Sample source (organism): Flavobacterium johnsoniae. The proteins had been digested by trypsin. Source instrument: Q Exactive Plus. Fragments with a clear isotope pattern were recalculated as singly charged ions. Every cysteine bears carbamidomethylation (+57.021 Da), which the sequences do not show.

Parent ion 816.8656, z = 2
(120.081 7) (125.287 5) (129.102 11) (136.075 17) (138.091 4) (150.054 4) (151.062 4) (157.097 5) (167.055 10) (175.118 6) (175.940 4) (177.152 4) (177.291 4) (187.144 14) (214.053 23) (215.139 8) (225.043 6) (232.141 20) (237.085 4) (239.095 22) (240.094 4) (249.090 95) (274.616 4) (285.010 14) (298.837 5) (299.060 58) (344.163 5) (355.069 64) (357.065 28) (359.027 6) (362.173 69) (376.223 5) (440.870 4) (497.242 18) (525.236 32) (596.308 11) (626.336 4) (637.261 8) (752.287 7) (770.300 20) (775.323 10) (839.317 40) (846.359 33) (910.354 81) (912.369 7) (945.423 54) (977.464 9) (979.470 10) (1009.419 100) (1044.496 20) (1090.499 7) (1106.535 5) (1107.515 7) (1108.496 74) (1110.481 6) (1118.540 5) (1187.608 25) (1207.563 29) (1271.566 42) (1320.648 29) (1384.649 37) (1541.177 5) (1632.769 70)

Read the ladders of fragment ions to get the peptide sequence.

A precursor at m/z 816.8656 with charge 2+ means a neutral mass of 1631.717 Da.

y-ion series, C-terminus onward, starting at 19.018 (water plus a proton):
y1 175.118: +156.100 = R
y2 232.141: +57.023 = G
y(n) 637.261: +405.120 = an unresolved gap
y(n) 752.287: +115.026 = D
y(n) 839.317: +87.030 = S
y(n) 910.354: +71.037 = A
y(n) 1009.419: +99.065 = V
y(n) 1108.496: +99.077 = V
y(n) 1271.566: +163.070 = Y
y(n) 1384.649: +113.083 = L/I
Last y ion to whole peptide (MH+): 248.07 = tentatively M(+15.99) + T, order unknown

b series, read from the N-terminus, beginning at a proton (1.007):
b2 249.090: +248.083 = tentatively M(+15.99) + T, order unknown
b3 362.173: +113.083 = L/I
b4 525.236: +163.063 = Y

The steps fix <248.083>LYVVASD<405.120>GR, where a mass stands for residues that they leave open. Each L may be isoleucine.

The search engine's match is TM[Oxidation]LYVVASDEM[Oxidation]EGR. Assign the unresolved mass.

Gap 248.083 -> TM[Oxidation] (248.083)
Gap 405.120 -> EM[Oxidation]E (405.121)
Peptide mass: 1631.717 Da (calculated).

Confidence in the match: 99%
Assignments: 136.075 -> imm(Y), 175.118 -> y1+, 232.141 -> y2+, 249.090 -> b2+, 344.163 -> b3-H2O+, 362.173 -> b3+, 376.223 -> LYV internal, 497.242 -> a4+, 525.236 -> b4+, 637.261 -> y5+, 752.287 -> y6+, 775.323 -> y7-CH4SO+, 839.317 -> y7+, 846.359 -> y8-CH4SO+, 910.354 -> y8+, 945.423 -> y9-CH4SO+, 1009.419 -> y9+, 1044.496 -> y10-CH4SO+, 1090.499 -> y10-H2O+, 1107.515 -> b10-H2O+, 1108.496 -> y10+, 1207.563 -> y11-CH4SO+, 1271.566 -> y11+, 1320.648 -> y12-CH4SO+, 1384.649 -> y12+